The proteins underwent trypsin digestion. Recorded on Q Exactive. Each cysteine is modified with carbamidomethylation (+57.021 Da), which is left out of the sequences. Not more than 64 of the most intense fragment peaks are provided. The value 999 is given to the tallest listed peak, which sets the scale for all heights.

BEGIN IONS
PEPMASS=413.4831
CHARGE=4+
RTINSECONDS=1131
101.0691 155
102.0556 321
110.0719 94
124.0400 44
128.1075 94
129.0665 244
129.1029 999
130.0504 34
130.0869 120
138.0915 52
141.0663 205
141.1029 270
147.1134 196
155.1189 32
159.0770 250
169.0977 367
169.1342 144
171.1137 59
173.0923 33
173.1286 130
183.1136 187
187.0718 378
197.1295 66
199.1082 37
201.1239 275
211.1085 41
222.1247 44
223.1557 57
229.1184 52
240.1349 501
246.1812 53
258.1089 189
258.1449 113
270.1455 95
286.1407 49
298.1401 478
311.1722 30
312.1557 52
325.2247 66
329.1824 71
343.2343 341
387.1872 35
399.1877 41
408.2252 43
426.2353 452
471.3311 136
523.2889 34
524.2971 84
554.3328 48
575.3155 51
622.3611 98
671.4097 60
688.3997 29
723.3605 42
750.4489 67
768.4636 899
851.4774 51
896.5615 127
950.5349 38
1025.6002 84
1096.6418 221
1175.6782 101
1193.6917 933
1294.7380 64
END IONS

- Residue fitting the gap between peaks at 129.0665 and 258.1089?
  Gap 129.0424: glutamate (E), residue mass 129.0426.

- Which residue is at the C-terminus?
  It is lysine (K).

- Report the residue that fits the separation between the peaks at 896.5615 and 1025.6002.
  The gap equals 129.0387 and corresponds to glutamate (E), which has a residue mass of 129.0426.

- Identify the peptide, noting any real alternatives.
  AGEVTPAEKPAEKPVK [secure, 99%]

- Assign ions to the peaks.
  147.1134: y1; 246.1812: y2; 343.2343: y3; 471.3311: y4; 671.4097: y6; 768.4636: y7; 896.5615: y8; 1025.6002: y9; 1096.6418: y10; 1193.6917: y11; 1294.7380: y12; 129.0665: b2; 258.1089: b3; 129.1029: y1-H2O; 130.0869: y1-NH3; 325.2247: y3-H2O; 750.4489: y7-H2O; 1175.6782: y11-H2O; 688.3997: y13-H2O²⁺; 101.0691: a2; 270.1455: int. TPA; 286.1407: int. GEV; 298.1401: int. PAE; 311.1722: int. AEK-H2O; 329.1824: int. AEK; 387.1872: int. GEVT; 399.1877: int. TPAE; 426.2353: int. PAEK; 523.2889: int. PAEKP; 622.3611: int. PAEKPV; 102.0556: E immonium

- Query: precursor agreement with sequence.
  The expected m/z is 413.4820, making the error +2.7 ppm.